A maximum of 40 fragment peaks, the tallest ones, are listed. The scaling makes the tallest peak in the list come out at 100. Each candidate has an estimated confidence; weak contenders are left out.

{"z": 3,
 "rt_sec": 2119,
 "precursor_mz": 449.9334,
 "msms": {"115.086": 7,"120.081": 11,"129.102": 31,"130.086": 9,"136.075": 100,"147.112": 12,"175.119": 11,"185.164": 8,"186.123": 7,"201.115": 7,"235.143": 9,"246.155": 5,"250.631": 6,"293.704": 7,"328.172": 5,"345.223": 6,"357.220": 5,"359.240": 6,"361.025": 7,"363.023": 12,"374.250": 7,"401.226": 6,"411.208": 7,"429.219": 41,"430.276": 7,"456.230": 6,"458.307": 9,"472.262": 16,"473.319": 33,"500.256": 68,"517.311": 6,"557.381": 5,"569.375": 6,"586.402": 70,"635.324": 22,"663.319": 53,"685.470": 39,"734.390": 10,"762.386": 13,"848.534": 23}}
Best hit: RGNTAYVLVRAK (0.99)
Bond coverage: 8 of 11
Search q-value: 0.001
Stretches of unproven order: R1-N3, R10-A11
Labelled peaks: 136.075 -> Imm-Y, 586.402 -> y5, 500.256 -> b5, 663.319 -> b6, 429.219 -> b4, 685.470 -> y6, 473.319 -> y4, 129.102 -> y1-H2O, 848.534 -> y7, 635.324 -> a6, 472.262 -> a5, 762.386 -> b7, 147.112 -> y1, 734.390 -> a7, 130.086 -> y1-NH3, 411.208 -> b4-H2O, 293.704 -> y5^2, 374.250 -> y3, 401.226 -> a4, 569.375 -> y5-NH3, 250.631 -> b5^2, 357.220 -> y3-NH3, 328.172 -> b3

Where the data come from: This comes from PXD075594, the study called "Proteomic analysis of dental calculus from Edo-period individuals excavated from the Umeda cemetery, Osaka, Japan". The sample: organism: Homo sapiens; material: dental calculus (archaeological). Enzyme used for proteolysis: trypsin. Fragmentation was carried out by HCD, with Q Exactive Plus as the instrument.